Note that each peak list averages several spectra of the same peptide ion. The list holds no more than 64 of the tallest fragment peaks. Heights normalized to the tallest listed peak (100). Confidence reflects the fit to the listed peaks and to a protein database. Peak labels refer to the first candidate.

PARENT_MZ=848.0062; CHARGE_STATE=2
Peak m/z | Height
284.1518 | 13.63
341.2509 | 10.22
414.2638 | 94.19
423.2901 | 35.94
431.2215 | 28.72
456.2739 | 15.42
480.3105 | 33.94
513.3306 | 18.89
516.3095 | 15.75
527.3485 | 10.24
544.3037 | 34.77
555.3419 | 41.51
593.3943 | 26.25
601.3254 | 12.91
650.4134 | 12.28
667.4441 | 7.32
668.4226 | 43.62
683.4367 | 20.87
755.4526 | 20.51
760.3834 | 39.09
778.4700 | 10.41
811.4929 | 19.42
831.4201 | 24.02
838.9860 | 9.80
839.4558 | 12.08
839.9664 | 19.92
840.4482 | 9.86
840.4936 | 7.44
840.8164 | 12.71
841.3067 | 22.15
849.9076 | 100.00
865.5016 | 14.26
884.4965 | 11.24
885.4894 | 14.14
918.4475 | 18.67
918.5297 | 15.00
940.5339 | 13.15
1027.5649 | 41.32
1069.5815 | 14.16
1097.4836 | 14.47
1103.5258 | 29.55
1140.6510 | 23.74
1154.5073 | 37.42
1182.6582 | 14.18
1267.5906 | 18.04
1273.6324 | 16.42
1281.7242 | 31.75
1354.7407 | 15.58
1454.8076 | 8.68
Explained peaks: 341.2509 b_3; 414.2638 y_4; 456.2739 b_4; 513.3306 y_5; 527.3485 a_5; 555.3419 b_5; 650.4134 b_6-H2O; 668.4226 b_6; 683.4367 y_7; 755.4526 b_7; 811.4929 y_8; 838.9860 p-H2O 2+; 884.4965 b_8; 940.5339 y_9; 1027.5649 y_10; 1069.5815 b_10; 1140.6510 y_11; 1182.6582 b_11; 1281.7242 b_12; 1354.7407 y_13
Best candidate: KIVDVLSEQGIVPGIK (99%)
Modifications: none
Formula: C77H135N19O23
Calculated monoisotopic mass: 1693.9978 Da
Matched intensity: 42%
Bonds covered: 10 of 15
Residues whose order the peaks leave open: K1-V3, P13-K16

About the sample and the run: Origin (species): Zea mays. The method of fragmentation was CID.